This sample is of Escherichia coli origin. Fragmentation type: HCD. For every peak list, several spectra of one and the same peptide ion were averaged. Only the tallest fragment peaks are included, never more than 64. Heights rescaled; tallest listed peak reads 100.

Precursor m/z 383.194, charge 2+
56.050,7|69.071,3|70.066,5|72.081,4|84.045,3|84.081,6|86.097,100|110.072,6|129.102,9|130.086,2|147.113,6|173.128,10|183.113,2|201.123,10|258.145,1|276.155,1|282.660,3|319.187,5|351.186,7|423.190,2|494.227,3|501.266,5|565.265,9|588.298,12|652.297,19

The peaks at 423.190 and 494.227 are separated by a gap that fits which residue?
For a gap of 71.037, the match is alanine (A), with residue mass 71.037.

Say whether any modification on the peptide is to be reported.
Yes, specifically oxidation on M5.

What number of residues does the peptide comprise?
Number of residues: 7.

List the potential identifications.
ISAAM[+15.9949]EK (0.99)

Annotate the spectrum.
84.045 immonium E-H2O, 84.081 immonium K-NH3, 86.097 immonium L/I, 129.102 y1-H2O, 130.086 y1-NH3, 147.113 y1, 173.128 a2, 183.113 b2-H2O, 201.123 b2, 258.145 y2-H2O, 276.155 y2, 423.190 y3, 494.227 y4, 501.266 y5-CH4SO, 565.265 y5, 588.298 y6-CH4SO, 652.297 y6

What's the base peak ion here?
Ion: immonium L/I. m/z: 86.097. Corresponds to the immonium ion of leucine or isoleucine.

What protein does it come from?
ATP synthase subunit delta (atpH, P0ABA4), residues 125 to 131.

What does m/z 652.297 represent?
Assignment for m/z 652.297: y6, i.e. the last 6 residues (SAAMEK), charge 1+.

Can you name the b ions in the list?
b2.